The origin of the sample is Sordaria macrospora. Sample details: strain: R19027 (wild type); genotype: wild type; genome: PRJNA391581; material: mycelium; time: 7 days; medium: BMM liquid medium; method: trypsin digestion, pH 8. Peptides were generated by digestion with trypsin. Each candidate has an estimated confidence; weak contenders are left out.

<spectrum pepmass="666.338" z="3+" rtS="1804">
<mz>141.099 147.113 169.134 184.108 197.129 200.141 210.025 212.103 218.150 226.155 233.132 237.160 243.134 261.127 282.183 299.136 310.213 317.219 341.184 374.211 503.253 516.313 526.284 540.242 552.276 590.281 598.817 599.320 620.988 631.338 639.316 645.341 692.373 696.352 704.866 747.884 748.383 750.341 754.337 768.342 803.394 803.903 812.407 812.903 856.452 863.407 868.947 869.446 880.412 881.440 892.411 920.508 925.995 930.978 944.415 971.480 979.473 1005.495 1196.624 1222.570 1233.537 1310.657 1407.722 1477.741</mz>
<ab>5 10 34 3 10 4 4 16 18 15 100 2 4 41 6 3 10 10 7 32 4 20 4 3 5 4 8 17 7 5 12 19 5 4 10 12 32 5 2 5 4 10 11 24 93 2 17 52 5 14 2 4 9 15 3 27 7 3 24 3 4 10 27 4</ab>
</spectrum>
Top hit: M(ox)LLESPNPKDPQDAQVAK, confident, 99%
Modifications: oxidation on M1; Molecular formula: C85H141N23O30S; Calculated mass: 1995.9935 Da; Explained intensity: 62%; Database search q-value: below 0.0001; Protein match: Ubiquitin-conjugating enzyme E2 1 (SMACR_03927, A0A8S9A346); Organism: Sordaria macrospora; Precursor neutral mass: 1995.992 Da; Residues whose order the peaks leave open: M1-L2, P6-N7, P8-K9, P11-Q12, A14-Q15
What each peak is:
  147.113 y1
  184.108 int PN-CO
  197.129 b2-CH4SO
  200.141 y2-H2O
  212.103 int PN
  218.150 y2
  226.155 int PK
  233.132 a2
  243.134 int LE
  261.127 b2
  299.136 int SPN
  310.213 b3-CH4SO
  317.219 y3
  341.184 int PKD
  374.211 b3
  503.253 b4
  516.313 y5
  526.284 b5-CH4SO
  540.242 int PQDAQ
  552.276 int PNPKD
  590.281 b5
  598.817 y11²⁺
  631.338 y6
  747.884 y14²⁺
  803.394 y15-H2O²⁺
  812.407 y15²⁺
  856.452 y8
  868.947 y16²⁺
  971.480 y9
  1196.624 y11
  1407.722 y13